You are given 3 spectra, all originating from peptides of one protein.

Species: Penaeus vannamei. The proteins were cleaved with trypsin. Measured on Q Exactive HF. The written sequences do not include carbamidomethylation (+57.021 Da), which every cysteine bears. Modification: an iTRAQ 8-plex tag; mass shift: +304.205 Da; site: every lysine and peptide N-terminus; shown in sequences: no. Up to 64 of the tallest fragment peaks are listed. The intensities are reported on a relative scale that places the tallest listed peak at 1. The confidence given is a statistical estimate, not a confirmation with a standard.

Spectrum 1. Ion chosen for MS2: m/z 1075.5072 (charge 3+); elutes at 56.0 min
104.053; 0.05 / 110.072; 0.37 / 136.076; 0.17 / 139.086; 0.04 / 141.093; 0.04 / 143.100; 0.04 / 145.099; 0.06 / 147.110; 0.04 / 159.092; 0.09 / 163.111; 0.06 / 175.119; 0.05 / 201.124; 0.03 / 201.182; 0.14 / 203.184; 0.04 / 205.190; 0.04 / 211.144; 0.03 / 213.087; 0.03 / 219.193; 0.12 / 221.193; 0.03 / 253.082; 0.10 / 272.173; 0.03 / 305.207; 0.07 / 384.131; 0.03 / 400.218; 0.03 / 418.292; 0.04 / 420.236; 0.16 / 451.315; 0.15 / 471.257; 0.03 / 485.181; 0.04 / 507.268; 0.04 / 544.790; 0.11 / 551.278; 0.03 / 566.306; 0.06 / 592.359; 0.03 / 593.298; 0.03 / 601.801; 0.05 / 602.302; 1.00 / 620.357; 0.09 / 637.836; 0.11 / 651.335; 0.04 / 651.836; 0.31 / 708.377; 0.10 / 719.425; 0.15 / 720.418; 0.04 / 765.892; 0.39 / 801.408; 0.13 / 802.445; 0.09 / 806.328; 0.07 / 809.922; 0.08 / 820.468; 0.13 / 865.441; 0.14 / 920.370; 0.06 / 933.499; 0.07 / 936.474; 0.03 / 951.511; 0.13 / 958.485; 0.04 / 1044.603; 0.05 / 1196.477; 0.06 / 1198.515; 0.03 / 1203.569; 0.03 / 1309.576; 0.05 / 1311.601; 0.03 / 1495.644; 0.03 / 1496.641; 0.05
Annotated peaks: y7 at 806.328; y8 +N at 920.370; y10 +FE at 1196.477; y11 +L at 1309.576; y12 +W at 1495.644; b1 +D at 420.236; b2 +S at 507.268; b3 +L at 620.357; b4 +V at 719.425; b5 +T at 820.468; b6 +M at 951.511; b7²⁺ +H at 544.790; b8²⁺ +D at 602.302; b9²⁺ +V at 651.836; b10²⁺ +L at 708.377; b11²⁺ +D at 765.892; b12²⁺ +A at 801.408; b13²⁺ +Q at 865.441; b14²⁺ +W at 958.485; b5-H2O at 802.445; b6-H2O at 933.499; b8-H2O²⁺ at 593.298; a3 at 592.359; int. SL at 201.124; int. MHD at 384.131; int. TMHD at 485.181; immonium M at 104.053; immonium H at 110.072; immonium Y at 136.076; immonium W at 159.092; y12+i at 1496.641
Proposed peptide: DSLVTMHDVLDAQWLFENHGDDSYL (near certain)

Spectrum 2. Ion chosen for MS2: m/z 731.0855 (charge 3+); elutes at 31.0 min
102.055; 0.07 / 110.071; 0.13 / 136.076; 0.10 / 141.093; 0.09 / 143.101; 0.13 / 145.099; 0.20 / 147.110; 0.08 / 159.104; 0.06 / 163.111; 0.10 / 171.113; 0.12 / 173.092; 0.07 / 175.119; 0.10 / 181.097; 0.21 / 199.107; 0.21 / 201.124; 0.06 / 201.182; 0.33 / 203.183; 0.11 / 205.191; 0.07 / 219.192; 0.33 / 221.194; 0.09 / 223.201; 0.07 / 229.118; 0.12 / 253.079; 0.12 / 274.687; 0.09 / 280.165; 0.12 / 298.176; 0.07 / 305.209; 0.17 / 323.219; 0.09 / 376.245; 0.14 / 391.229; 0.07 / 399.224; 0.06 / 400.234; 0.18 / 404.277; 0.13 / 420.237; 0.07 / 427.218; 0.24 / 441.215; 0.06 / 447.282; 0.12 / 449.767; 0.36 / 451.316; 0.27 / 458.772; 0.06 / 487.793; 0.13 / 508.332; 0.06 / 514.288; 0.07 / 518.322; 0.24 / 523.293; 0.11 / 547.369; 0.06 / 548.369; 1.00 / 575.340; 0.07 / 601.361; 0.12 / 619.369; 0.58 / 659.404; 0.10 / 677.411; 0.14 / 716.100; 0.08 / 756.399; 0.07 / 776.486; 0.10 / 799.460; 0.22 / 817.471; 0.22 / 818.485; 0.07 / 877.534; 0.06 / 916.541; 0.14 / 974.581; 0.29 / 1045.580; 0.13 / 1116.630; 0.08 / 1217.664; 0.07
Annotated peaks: y1 +K at 451.316; y2 +P at 548.369; y2²⁺ at 274.687; y3 +E at 677.411; y4 +V at 776.486; y5 +T at 877.534; y6 +P at 974.581; y6²⁺ at 487.793; b1 +A at 376.245; b2 +A at 447.282; b3 +A at 518.322; b4 +T at 619.369; b6 +PT at 817.471; b7 +V at 916.541; b8 +E at 1045.580; b10 +AT at 1217.664; y3-H2O at 659.404; b4-H2O at 601.361; b6-H2O at 799.460; int. TP-CO at 171.113; int. AT at 173.092; int. TP-H2O at 181.097; int. TP at 199.107; int. TV at 201.124; int. VE at 229.118; int. PTV-H2O at 280.165; int. PTV at 298.176; int. TPTV at 399.224; int. PTVE at 427.218; immonium E at 102.055
Proposed peptide: AAATPTVEATPTVEPK (near certain)

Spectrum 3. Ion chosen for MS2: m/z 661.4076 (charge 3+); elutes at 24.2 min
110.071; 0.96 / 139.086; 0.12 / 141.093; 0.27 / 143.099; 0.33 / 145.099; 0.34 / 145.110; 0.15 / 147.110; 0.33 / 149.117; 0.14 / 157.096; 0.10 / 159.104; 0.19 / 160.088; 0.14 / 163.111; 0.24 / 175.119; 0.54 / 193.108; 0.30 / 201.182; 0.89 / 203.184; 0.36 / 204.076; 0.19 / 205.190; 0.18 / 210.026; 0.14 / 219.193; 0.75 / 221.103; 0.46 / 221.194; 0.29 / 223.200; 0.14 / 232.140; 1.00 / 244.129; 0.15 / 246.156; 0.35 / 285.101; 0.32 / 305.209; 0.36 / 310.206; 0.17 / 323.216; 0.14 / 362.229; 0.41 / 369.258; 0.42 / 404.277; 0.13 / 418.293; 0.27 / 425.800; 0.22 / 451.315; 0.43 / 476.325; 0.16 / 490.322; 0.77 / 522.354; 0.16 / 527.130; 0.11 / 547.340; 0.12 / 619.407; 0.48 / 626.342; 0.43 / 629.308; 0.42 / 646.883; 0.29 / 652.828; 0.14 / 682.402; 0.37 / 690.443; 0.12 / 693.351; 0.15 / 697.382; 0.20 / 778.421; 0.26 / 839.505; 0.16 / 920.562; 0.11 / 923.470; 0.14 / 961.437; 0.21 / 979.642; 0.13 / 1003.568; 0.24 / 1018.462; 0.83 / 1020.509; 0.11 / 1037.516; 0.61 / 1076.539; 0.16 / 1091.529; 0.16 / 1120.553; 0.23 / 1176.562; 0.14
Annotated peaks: y1 +K at 451.315; y2 +A at 522.354; y3 +P at 619.407; y3²⁺ at 310.206; y4 +A at 690.443; y7 +PSE at 1003.568; b1²⁺ +K at 369.258; b2²⁺ +I at 425.800; b3 +E at 979.642; b3²⁺ at 490.322; b6²⁺ +PSE at 646.883; b7²⁺ +A at 682.402; intact tag at 305.209
Proposed peptide: KIEPSEAPAK (near certain)

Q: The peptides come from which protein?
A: Putative H/ACA ribonucleoprotein complex subunit 4 (C7M84_023889, A0A3R7PDN5).

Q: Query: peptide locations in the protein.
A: KIEPSEAPAK (28-37), DSLVTMHDVLDAQWLFENHGDDSYL (209-233), AAATPTVEATPTVEPK (382-397).

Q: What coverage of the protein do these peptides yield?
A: 51 of its 408 residues (12%).